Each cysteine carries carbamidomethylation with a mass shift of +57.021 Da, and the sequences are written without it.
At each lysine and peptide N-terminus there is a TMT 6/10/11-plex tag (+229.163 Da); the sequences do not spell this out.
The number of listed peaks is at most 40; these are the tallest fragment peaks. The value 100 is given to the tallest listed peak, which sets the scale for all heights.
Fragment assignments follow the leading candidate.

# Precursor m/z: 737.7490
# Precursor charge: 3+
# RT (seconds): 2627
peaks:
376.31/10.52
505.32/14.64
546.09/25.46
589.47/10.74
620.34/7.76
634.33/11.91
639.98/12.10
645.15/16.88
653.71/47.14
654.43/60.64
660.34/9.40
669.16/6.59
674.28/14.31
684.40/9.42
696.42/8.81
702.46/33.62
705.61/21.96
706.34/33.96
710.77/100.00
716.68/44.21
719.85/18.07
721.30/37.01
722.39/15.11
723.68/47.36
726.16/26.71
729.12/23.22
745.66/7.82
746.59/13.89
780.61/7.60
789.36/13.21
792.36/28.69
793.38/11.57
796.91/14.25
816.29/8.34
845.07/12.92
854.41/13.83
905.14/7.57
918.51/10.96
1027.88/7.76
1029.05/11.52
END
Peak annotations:
- 376.31: y1 +K
- 505.32: y2 +E
- 634.33: y3 +E
- 721.30: y4 +S
- 792.36: y5 +A
- 726.16: y11 2+
- 674.28: b2 +KS
- 589.47: b7 2+
- 653.71: b8 2+ +E
- 710.77: b9 2+ +I
- 789.36: b11 2+ +AS
- 854.41: b12 2+ +E
- 918.51: b13 2+ +E
- 780.61: b11-H2O 2+
- 845.07: b12-H2O 2+
- 722.39: y4 iso1
- 793.38: y5 iso1
Putative IDs:
  KSSTVESEIASEEK (confidence 99%)
Mass error: +0.1 ppm
Share of listed intensity explained: 46%
Bonds covered: 9 of 13
Protein's organism: Homo sapiens
Order taken from the database: K1-S2, T4-S7

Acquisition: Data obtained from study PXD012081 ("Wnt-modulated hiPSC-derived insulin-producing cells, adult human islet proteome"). The sample comes from Homo sapiens. Experimental condition: run type: fraction series; material: hiPSC-derived pancreatic endocrine cells and adult pancreatic islets (mixed in TMT pool); extract: basic pH reversed-phase peptide fraction. Enzyme used for proteolysis: trypsin. Instrument: Orbitrap Fusion (fragmentation by CID). Expect fragment mass errors of up to 0.5 m/z.